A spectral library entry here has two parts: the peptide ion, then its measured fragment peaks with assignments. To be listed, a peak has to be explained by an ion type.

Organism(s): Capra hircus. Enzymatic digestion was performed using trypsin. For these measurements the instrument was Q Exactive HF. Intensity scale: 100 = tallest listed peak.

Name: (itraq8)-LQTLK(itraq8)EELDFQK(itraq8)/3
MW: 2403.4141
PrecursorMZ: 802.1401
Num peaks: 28
101.071 14 Q immonium
102.054 6 E immonium
305.208 51 tag ion
390.297 21 a1
418.293 100 b1
451.314 54 y1
518.356 10 a2
546.352 52 b2
561.361 7 y2-H2O
562.345 13 y2-NH3
579.373 15 y2
596.892 12 b5++
619.401 7 a3
629.388 24 b3-H2O
647.401 34 b3
661.417 10 b6++
725.938 15 b7++
726.441 45 y3
732.487 9 a4
742.476 11 b4-H2O
760.484 28 b4
822.981 4 y8++
839.991 26 b9++
841.464 20 y4
954.550 14 y5
1083.592 9 y6
1194.626 6 y7-H2O
1212.640 9 y7
How sure: 99%

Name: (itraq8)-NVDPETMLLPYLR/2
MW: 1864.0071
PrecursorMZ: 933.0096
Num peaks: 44
104.053 2 M immonium
112.087 2 R-NH3 immonium
158.093 2 y1-NH3
175.119 18 y1
199.108 1 int. PE-CO
227.103 4 int. PE
233.127 6 int. PY-CO
261.123 9 int. PY
271.177 3 y2-NH3
288.203 1 y2
305.210 3 tag ion
310.141 4 int. PET-H2O
328.150 7 int. PET
374.210 4 int. LPY
391.258 4 a1
419.252 40 b1
434.243 3 y3-NH3
451.267 1 y3
459.192 5 int. PETM
490.326 7 a2
518.321 11 b2
531.292 11 y4-NH3
548.318 16 y4
572.273 7 int. PETML
616.323 3 b3-NH3
633.347 34 b3
644.374 3 y5-NH3
661.402 5 y5
685.361 2 int. PETMLL
774.486 3 y6
905.525 3 y7
942.480 3 b6-H2O
960.498 3 b6
1006.568 11 y8
1063.539 1 a7
1091.534 4 b7
1135.609 1 y9
1204.605 2 b8
1214.644 2 y10-H2O
1232.671 100 y10
1330.657 1 y11-NH3
1347.701 5 y11
1446.779 4 y12
1560.817 12 b11-NH3
How sure: 99%

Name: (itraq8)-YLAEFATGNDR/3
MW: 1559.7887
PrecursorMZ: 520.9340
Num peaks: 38
102.055 33 E immonium
112.087 6 R-NH3 immonium
136.076 11 Y immonium
155.081 3 int. AT-H2O
157.134 4 int. LA-CO
158.093 9 y1-NH3
159.076 3 int. TG
173.092 8 int. AT
175.119 44 y1
185.129 3 int. LA
201.086 9 int. AE
219.114 3 int. FA
230.078 3 int. ND
273.120 9 y2-NH3
290.146 5 y2
344.156 3 int. ATGN
387.164 6 y3-NH3
404.189 4 y3
440.276 19 a1
444.184 5 y4-NH3
461.211 30 y4
468.272 100 b1
544.251 3 y5-H2O
545.233 5 y5-NH3
553.363 10 a2
562.259 45 y5
581.356 55 b2
615.285 11 y6-H2O
616.275 5 y6-NH3
633.294 31 y6
652.393 37 b3
753.445 5 a4
762.358 7 y7-H2O
780.358 18 y7
781.439 31 b4
891.400 3 y8-H2O
909.415 6 y8
980.447 4 y9
How sure: 99%

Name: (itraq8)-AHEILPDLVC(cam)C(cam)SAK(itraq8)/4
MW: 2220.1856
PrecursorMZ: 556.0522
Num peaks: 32
102.056 3 E immonium
110.071 16 H immonium
133.043 65 C(cam) immonium
185.092 7 int. PD-CO
213.087 54 int. PD
257.155 20 b2++
305.208 8 tag ion
321.068 3 int. C(cam)C(cam)
321.677 95 b3++
326.171 31 int. LPD
376.245 17 b1
378.219 100 b4++
425.240 2 int. PDLV
434.761 64 b5++
451.313 47 y1
465.225 3 y5++
483.286 3 b6++
485.311 5 a2
513.307 13 b2
522.352 27 y2
531.795 3 b7-H2O++
540.801 66 b7++
597.344 5 b8++
609.384 25 y3
642.346 39 b3
727.431 7 a4
755.432 40 b4
769.408 9 y4
850.502 2 b5-H2O
868.514 49 b5
929.448 4 y5
1080.592 13 b7
How sure: 99%

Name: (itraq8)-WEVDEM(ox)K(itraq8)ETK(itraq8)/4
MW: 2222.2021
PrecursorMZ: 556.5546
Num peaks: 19
102.055 72 E immonium
159.090 36 W immonium
305.209 55 tag ion
344.144 5 int. EVD
451.315 58 y1
463.292 25 a1
491.286 59 b1
534.350 6 y2-H2O
552.363 43 y2
592.340 14 a2
620.331 100 b2
663.394 20 y3-H2O
681.404 20 y3
719.405 17 b3
720.907 9 y7-CH4SO++
752.905 5 y7++
834.429 27 b4
935.478 6 a5
963.463 15 b5
How sure: 99%